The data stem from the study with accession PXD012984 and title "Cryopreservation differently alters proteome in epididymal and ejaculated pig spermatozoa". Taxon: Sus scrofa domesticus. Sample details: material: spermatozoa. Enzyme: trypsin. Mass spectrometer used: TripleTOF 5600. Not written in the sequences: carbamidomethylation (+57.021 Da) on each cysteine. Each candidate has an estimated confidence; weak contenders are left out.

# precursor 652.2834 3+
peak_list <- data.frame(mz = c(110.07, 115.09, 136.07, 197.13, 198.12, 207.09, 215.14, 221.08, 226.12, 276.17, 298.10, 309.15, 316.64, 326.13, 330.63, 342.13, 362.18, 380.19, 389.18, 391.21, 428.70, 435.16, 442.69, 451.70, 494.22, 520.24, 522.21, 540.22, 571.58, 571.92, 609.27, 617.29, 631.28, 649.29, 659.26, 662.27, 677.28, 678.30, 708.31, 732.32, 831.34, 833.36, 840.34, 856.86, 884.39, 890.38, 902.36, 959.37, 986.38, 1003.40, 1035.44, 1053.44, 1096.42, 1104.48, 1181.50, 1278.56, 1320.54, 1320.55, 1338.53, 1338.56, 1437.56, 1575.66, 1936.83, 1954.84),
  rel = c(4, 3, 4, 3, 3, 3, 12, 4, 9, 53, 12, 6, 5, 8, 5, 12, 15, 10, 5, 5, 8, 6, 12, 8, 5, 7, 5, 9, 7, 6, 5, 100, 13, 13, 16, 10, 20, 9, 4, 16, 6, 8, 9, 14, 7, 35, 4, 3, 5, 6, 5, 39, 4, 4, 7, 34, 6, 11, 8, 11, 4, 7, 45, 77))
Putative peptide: EIHCHPQYGTDPEDTR [confident, 99%]
Molecular formula: C81H119N25O30S | Error: +0.4 ppm | Share of listed intensity explained: 78% | Cleavages seen: 13 of 15 | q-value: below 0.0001 | Measured neutral mass: 1953.828 Da
Peak annotations: y2 = 276.17; y4 = 520.24; y5 = 617.29; y5^2 = 309.15; y6 = 732.32; y7 = 833.36; y8 = 890.38; y9 = 1053.44; y10 = 1181.50; y11 = 1278.56; y12^2 = 708.31; y13 = 1575.66; y14^2 = 856.86; y14^3 = 571.58; y15^3 = 609.27; b3 = 380.19; b4 = 540.22; b5 = 677.28; b7^2 = 451.70; b11 = 1338.56; b14^2 = 840.34; y9-18 = 1035.44; y11-17^2 = 631.28; b3-18 = 362.18; b4-18 = 522.21; b5-18 = 659.26; b7-18 = 884.39; b7-18^2 = 442.69; b9-18 = 1104.48; b11-18 = 1320.54; b14-18^2 = 831.34; a2 = 215.14; a5 = 649.29; precursor = 1954.84; internal PQ-28 = 198.12; internal PQ = 226.12; internal HC = 298.10; internal HCH = 435.16; H immonium = 110.07; Y immonium = 136.07